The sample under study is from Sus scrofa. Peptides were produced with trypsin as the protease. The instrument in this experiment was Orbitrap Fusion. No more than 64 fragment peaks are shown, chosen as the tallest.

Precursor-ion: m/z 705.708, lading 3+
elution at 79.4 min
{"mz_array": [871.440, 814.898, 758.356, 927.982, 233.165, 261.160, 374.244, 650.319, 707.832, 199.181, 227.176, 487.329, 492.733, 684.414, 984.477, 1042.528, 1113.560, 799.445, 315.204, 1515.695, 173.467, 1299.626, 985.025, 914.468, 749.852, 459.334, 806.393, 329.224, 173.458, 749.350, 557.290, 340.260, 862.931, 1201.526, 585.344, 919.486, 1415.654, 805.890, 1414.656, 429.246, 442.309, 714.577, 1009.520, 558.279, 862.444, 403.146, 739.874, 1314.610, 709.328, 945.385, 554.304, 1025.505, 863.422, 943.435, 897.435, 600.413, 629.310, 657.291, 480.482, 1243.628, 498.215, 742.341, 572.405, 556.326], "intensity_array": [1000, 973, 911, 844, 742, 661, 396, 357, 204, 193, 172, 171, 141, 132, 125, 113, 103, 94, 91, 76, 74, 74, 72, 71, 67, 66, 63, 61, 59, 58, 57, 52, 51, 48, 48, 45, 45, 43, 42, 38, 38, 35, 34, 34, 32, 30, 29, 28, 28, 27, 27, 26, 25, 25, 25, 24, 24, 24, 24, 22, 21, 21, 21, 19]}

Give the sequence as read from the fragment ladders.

Since the precursor at m/z 705.708 has charge 3+, its neutral mass is 2114.102 Da.

y ladder, starting at 19.018 for water plus a proton, read from the C-terminus:
y(n) 315.204: +296.186 = residues left unassigned
y(n) 429.246: +114.042 = N
y(n) 585.344: +156.098 = R
y(n) 684.414: +99.070 = V
y(n) 799.445: +115.031 = D
y(n) 914.468: +115.023 = D
y(n) 1042.528: +128.060 = Q
y(n) 1113.560: +71.032 = A
y(n) 1299.626: +186.066 = a gap consistent with W, or A + D, or E + G
y(n) 1414.656: +115.030 = D
y(n) 1515.695: +101.039 = T
From the end of the y ladder to the whole peptide (MH+): 599.41 = residues left unassigned

The b series is read from the N-terminus and starts from a proton (1.007):
b2 261.160: +260.153 = a gap consistent with F + L/I
b3 374.244: +113.084 = L/I
b4 487.329: +113.085 = L/I
b5 600.413: +113.084 = L/I

These steps get as far as [gap 260.153]LLLTD[gap 186.066]AQDDVRN[gap 296.186], leaving the gaps open. Leu and Ile weigh the same, so both are written L.

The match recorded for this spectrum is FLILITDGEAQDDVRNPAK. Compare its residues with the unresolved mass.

Gap 260.153 -> FL (260.152)
Gap 186.066 -> GE (186.064)
Gap 296.186 -> PAK (296.185)
Peptide mass: 2114.101 Da (calculated).

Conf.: high
Identified fragments: 199.181 int. LI-28, 227.176 int. LI, 233.165 a2, 261.160 b2, 315.204 y3, 340.260 int. LIL, 374.244 b3, 403.146 int. TDGE, 429.246 y4, 459.334 a4, 487.329 b4, 557.290 y10^2+, 585.344 y5, 600.413 b5, 650.319 y12^2+, 684.414 y6, 707.832 y13^2+, 749.350 y14-18^2+, 749.852 y14-18^2+ M+1, 758.356 y14^2+, 799.445 y7, 805.890 y15-18^2+, 806.393 y15-18^2+ M+1, 814.898 y15^2+, 862.931 y16-17^2+, 871.440 y16^2+, 897.435 y8-17, 914.468 y8, 927.982 y17^2+, 1025.505 y9-17, 1042.528 y9, 1113.560 y10, 1299.626 y12, 1414.656 y13, 1415.654 y13 M+1, 1515.695 y14